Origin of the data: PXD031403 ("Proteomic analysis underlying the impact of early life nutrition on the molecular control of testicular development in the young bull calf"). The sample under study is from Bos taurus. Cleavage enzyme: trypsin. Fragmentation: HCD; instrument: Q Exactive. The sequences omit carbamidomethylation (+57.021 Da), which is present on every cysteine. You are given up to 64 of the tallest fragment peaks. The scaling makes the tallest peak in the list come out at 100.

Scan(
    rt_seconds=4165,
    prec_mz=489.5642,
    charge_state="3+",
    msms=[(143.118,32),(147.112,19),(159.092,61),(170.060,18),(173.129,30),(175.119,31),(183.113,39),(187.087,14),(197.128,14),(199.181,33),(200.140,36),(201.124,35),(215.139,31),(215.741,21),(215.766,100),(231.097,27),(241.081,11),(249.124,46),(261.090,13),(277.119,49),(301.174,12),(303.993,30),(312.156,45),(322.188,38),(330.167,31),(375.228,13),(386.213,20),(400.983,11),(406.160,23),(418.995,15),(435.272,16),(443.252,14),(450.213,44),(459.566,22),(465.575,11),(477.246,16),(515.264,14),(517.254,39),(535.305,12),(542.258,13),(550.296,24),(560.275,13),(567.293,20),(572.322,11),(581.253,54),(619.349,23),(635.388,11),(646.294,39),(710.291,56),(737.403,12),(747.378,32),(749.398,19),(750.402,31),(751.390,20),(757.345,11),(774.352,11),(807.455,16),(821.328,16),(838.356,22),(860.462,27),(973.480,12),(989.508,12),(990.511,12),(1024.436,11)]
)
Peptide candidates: {"VTEIWQEMM(+15.99)QR": "98%"}
Formula: C62H99N17O20S2; Calculated mass: 1465.6694 Da; Explained intensity: 37%; Cleavages seen: 8 of 10; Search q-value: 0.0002; From protein: Superoxide dismutase [Cu-Zn] (SOD3, A0AAA9TFG3); Protein's organism: Bos taurus; Precursor neutral mass: 1465.671 Da; Stretches of unproven order: V1-T2, M9-Q10
What each peak is: 159.09 (imm. W) | 173.13 (a(2)) | 175.12 (y(1)) | 183.11 (b(2)-H2O) | 201.12 (b(2)) | 312.16 (b(3)-H2O) | 330.17 (b(3)) | 386.21 (y(3)-CH4SO) | 443.25 (b(4)) | 450.21 (y(3)) | 517.25 (y(4)-CH4SO) | 581.25 (y(4)) | 646.29 (y(5)-CH4SO) | 710.29 (y(5)) | 774.35 (y(6)-CH4SO) | 821.33 (y(6)-NH3) | 838.36 (y(6)) | 1024.44 (y(7))